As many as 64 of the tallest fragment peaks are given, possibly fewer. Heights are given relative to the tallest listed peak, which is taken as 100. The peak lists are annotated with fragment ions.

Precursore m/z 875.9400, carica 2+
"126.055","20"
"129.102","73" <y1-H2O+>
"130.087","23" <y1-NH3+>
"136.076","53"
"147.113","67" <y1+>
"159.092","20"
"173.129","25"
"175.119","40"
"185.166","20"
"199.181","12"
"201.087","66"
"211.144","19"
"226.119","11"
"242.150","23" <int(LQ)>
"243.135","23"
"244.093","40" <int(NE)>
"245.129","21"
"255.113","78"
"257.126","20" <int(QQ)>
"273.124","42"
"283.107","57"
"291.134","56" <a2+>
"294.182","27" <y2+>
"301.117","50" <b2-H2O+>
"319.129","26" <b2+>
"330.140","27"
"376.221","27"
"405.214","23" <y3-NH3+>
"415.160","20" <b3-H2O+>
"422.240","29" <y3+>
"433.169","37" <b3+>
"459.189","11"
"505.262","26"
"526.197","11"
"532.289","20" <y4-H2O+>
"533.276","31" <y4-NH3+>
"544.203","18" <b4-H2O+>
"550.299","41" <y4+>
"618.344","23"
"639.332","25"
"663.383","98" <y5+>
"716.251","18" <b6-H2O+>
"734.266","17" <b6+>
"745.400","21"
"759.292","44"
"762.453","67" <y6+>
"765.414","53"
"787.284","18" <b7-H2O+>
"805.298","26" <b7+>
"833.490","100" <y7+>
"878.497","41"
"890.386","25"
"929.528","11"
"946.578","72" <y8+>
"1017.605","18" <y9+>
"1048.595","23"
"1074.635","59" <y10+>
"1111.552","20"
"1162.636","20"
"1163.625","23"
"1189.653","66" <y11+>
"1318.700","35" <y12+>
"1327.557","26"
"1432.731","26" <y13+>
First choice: (ac)-EFNEDGALAVLQQFK (confidence 99%)
Modified residues: acetylation on the N-terminus
Formula: C79H119N19O26
Mass error: +4.6 ppm
Explained intensity: 56%
Backbone bonds with an ion: 13 of 14
Protein match: Heterogeneous nuclear ribonucleoprotein Q (SYNCRIP, O60506)
Position in protein: 67-81
Measured neutral mass: 1749.865 Da
Residues the ladder does not order: E1-F2

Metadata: The biological source of the sample is Homo sapiens. Conditions of this sample: strain: OVISE; material: cultured cells; genotype: ARID1A mutant with tet-inducible wild-type ARID1A; treatment: vehicle (DMSO); time: 96 h; medium: RPMI 1640 with 10% fetal calf serum. Enzyme used for proteolysis: trypsin. These are HCD spectra.